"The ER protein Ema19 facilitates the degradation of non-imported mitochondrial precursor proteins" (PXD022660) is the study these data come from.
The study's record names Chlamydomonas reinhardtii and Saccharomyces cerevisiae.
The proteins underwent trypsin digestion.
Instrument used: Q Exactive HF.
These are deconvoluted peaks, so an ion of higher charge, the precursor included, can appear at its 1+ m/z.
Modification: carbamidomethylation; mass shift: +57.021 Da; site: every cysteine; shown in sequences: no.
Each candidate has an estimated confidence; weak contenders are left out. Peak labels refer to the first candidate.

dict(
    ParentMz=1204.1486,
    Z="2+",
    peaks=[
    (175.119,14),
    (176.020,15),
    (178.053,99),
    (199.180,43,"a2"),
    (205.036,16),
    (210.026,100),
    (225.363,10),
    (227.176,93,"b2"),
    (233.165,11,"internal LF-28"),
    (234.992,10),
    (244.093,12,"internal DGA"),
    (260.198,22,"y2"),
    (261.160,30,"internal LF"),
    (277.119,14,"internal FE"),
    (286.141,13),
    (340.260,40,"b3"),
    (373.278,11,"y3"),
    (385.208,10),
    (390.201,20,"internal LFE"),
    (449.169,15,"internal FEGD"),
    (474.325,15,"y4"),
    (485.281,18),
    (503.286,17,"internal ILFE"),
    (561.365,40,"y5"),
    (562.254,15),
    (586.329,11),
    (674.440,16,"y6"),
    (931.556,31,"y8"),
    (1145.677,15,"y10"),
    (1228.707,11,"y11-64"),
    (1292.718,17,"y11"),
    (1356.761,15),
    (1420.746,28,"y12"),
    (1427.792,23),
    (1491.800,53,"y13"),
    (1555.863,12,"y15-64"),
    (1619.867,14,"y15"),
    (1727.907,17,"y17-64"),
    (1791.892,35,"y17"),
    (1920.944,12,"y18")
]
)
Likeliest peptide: LILFEGDGAAQM[Oxidation]TIQELSTILK (confidence 0.99)
PTMs: oxidation on M12
Formula: C107H179N25O35S
Calculated monoisotopic mass: 2406.2716 Da
Matched intensity: 64%
Backbone bonds with an ion: 15 of 21
Observed mass: 2406.283 Da